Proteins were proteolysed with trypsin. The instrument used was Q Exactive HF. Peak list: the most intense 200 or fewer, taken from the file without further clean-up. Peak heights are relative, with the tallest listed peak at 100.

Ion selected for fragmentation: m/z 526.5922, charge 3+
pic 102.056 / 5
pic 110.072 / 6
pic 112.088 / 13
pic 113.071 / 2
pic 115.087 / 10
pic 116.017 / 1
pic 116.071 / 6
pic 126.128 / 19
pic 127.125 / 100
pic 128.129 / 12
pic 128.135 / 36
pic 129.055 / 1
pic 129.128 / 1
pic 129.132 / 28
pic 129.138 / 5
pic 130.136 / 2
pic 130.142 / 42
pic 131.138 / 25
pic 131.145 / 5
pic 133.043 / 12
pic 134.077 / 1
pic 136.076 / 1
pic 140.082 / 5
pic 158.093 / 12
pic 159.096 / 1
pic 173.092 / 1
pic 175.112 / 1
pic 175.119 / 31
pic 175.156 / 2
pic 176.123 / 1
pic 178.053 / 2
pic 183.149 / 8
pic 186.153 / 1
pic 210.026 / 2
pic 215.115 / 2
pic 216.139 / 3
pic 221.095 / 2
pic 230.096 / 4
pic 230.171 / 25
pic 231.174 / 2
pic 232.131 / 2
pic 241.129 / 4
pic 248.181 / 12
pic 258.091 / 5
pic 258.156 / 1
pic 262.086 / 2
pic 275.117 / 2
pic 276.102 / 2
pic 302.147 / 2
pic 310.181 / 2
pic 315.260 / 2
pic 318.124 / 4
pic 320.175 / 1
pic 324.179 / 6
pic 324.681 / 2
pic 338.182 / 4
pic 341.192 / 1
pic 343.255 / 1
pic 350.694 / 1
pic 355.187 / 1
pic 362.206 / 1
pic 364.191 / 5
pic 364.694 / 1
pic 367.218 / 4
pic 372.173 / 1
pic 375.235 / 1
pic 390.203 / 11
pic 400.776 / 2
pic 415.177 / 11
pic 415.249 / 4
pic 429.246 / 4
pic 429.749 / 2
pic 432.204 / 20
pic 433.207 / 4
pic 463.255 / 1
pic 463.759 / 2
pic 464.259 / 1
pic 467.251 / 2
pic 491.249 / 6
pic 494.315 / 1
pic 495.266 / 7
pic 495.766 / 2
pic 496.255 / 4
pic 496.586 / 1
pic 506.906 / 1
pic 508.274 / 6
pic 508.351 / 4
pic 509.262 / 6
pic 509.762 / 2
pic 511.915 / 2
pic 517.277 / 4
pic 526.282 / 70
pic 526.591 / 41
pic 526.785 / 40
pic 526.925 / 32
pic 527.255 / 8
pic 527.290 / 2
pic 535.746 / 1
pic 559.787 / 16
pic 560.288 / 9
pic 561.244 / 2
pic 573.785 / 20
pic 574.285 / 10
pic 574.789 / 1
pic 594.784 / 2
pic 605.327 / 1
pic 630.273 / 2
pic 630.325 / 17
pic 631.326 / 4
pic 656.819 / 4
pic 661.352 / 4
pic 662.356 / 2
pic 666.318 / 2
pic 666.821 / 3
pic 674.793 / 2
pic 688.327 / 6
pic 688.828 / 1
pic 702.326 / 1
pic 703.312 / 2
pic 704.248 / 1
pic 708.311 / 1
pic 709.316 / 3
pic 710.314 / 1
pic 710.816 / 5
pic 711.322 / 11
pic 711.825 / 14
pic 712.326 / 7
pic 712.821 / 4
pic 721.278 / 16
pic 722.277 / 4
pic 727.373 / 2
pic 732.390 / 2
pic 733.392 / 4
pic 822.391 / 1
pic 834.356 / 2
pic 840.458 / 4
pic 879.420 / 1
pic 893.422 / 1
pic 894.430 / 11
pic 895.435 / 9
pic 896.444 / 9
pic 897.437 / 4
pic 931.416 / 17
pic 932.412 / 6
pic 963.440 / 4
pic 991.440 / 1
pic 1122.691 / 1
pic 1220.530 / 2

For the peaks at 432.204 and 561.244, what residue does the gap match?
Gap: 129.040 | Match: glutamate (E) | Residue mass: 129.043

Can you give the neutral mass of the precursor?
Mass (neutral) 1576.755 Da, computed as (m/z − 1.00728) × 3.

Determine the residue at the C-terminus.
Arginine, symbol R.

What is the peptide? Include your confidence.
1) (tmt)-C(cam)TRPIC(cam)EPC(cam)R [0.99]

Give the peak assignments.
102.056: immonium E | 112.088: immonium R-NH3 | 126.128: tag reporter | 127.125: tag reporter | 128.129: tag reporter | 128.135: tag reporter | 129.128: tag reporter | 129.132: tag reporter | 129.138: tag reporter | 130.136: tag reporter | 130.142: tag reporter | 131.138: tag reporter | 131.145: tag reporter | 133.043: immonium C(cam) | 158.093: y1-NH3 | 159.096: y1-NH3 13C | 175.119: y1 | 176.123: y1 13C | 230.171: tag ion | 231.174: tag ion 13C | 318.124: y2-NH3 | 324.179: b3^2+ | 324.681: b3^2+ 13C | 362.206: a1 | 364.191: b4-NH3^2+ | 364.694: b4-NH3^2+ 13C | 390.203: b1 | 415.177: y3-NH3 | 429.246: b5^2+ | 429.749: b5^2+ 13C | 432.204: y3 | 433.207: y3 13C | 463.255: a2 | 491.249: b2 | 509.262: b6^2+ | 509.762: b6^2+ 13C | 526.591: precursor^3+ | 526.925: precursor^3+ 13C | 527.255: precursor^3+ 13C2 | 535.746: y8-NH3^2+ | 561.244: y4 | 573.785: b7^2+ | 574.285: b7^2+ 13C | 574.789: b7^2+ 13C2 | 594.784: y9^2+ | 630.325: b3-NH3 | 631.326: b3-NH3 13C | 702.326: b9^2+ | 704.248: y5-NH3 | 721.278: y5 | 722.277: y5 13C | 727.373: b4-NH3 | 834.356: y6 | 840.458: b5-NH3 | 931.416: y7 | 932.412: y7 13C

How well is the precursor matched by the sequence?
The theoretical value, m/z 526.5898, yields a relative error of +4.6 ppm.